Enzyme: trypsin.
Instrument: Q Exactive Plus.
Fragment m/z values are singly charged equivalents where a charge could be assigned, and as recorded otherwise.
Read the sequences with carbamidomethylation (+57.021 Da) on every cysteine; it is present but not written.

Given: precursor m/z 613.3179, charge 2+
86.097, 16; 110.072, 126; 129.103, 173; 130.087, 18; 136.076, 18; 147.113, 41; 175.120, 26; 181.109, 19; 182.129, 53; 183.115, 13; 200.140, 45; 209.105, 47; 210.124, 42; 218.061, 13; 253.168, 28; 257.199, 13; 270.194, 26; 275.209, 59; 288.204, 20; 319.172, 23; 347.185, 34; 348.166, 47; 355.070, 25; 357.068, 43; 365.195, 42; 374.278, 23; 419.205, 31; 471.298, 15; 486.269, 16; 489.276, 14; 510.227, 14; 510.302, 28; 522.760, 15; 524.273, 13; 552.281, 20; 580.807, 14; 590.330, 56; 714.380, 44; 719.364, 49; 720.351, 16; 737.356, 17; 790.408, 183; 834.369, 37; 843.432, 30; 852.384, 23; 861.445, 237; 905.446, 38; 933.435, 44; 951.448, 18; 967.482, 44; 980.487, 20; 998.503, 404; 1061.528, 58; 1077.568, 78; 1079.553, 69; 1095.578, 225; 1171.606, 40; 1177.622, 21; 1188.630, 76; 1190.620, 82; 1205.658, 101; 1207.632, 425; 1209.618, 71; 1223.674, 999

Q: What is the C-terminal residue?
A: Arginine [R].

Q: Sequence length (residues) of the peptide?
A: Its length is 12 residues.

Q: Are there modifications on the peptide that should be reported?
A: No modifications to list.

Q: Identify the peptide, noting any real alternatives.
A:
1) QVHAAETAVSGR (confidence 0.99)

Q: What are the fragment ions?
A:
110.072: H immonium
175.120: y1
200.140: a2
210.124: b2-H2O
319.172: y3
347.185: b3-H2O
348.166: b3-NH3
365.195: b3
419.205: b4-NH3
489.276: y5
590.330: y6
719.364: y7
737.356: b7
790.408: y8
843.432: y9-H2O
861.445: y9
980.487: y10-H2O
998.503: y10
1079.553: y11-H2O